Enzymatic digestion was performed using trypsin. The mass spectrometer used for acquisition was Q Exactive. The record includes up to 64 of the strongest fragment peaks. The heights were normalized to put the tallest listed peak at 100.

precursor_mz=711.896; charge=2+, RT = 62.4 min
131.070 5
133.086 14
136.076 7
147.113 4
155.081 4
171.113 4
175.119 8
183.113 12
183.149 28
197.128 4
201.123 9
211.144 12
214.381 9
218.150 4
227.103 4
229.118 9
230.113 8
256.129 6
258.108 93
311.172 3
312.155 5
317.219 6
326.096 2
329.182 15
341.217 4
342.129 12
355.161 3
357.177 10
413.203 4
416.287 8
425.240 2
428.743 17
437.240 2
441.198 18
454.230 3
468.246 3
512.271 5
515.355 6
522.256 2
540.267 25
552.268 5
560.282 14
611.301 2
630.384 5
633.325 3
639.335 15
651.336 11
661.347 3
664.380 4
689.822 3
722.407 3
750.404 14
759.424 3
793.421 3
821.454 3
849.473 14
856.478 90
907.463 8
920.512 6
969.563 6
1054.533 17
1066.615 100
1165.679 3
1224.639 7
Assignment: GAEVPIPEDVVVAK, very strong, 99%
Modified residues: none; Molecular formula: C64H107N15O21; Monoisotopic mass: 1421.7766 Da; Matched intensity: 73%; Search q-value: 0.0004; Observed mass: 1421.777 Da; Order not fixed by the main ion series: G1-E3
Annotated peaks:
  147.11 y1
  171.11 int. VA
  183.15 int. PI-CO
  197.13 int. VP
  201.12 y2-NH3
  211.14 int. PI
  218.15 y2
  227.10 int. PE
  229.12 int. EV
  230.11 a3
  258.11 b3
  317.22 y3
  329.18 a4
  342.13 int. PED
  357.18 b4
  416.29 y4
  428.74 y8 2+
  437.24 int. PIPE
  441.20 int. PEDV
  454.23 b5
  515.36 y5
  540.27 int. PEDVV
  552.27 int. PIPED
  630.38 y6
  639.34 int. PEDVVV
  651.34 int. PIPEDV
  759.42 y7
  856.48 y8
  969.56 y9
  1066.62 y10
  1165.68 y11